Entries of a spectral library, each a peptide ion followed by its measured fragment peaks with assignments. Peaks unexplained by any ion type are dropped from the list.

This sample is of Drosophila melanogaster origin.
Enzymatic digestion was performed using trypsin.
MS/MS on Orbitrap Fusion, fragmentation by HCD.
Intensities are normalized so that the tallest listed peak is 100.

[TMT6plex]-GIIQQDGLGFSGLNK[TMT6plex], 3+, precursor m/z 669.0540
- 120.081 | 42 (immonium F)
- 230.170 | 49 (tag ion)
- 244.092 | 8 (int. QD)
- 274.118 | 7 (int. GFS-H2O)
- 287.191 | 8 (b1+)
- 292.129 | 7 (int. GFS)
- 301.114 | 11 (int. QDG)
- 372.280 | 15 (a2+)
- 376.275 | 45 (y1+)
- 400.275 | 56 (b2+)
- 473.291 | 11 (y2-NH3+)
- 485.364 | 9 (a3+)
- 490.318 | 99 (y2+)
- 513.359 | 99 (b3+)
- 603.402 | 26 (y3+)
- 613.423 | 8 (a4+)
- 641.418 | 79 (b4+)
- 660.423 | 74 (y4+)
- 747.455 | 79 (y5+)
- 769.476 | 19 (b5+)
- 884.503 | 39 (b6+)
- 894.524 | 16 (y6+)
- 924.498 | 9 (b7-NH3+)
- 941.525 | 100 (b7+)
- 951.545 | 40 (y7+)
- 1026.614 | 15 (a8+)
- 1054.608 | 19 (b8+)
- 1111.629 | 34 (b9+)
Reliability: high

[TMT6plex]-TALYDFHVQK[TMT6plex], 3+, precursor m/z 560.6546
- 120.081 | 18 (immonium F)
- 136.076 | 7 (immonium Y)
- 209.140 | 10 (int. HV-CO)
- 230.170 | 26 (tag ion)
- 237.135 | 7 (int. HV)
- 257.140 | 7 (int. FH-CO)
- 279.097 | 4 (int. YD)
- 285.134 | 22 (int. FH)
- 303.223 | 2 (a1+)
- 331.218 | 8 (b1+)
- 370.734 | 18 (y4++)
- 374.260 | 3 (a2+)
- 376.275 | 30 (y1+)
- 384.203 | 5 (int. FHV)
- 402.255 | 17 (b2+)
- 444.269 | 6 (y5++)
- 486.324 | 6 (y2-H2O+)
- 487.308 | 16 (y2-NH3+)
- 487.342 | 4 (a3+)
- 504.334 | 73 (y2+)
- 515.339 | 29 (b3+)
- 539.282 | 8 (b7++)
- 603.403 | 65 (y3+)
- 650.408 | 2 (a4+)
- 678.403 | 10 (b4+)
- 740.463 | 7 (y4+)
- 793.430 | 100 (b5+)
- 912.504 | 9 (a6+)
- 940.499 | 34 (b6+)
Reliability: high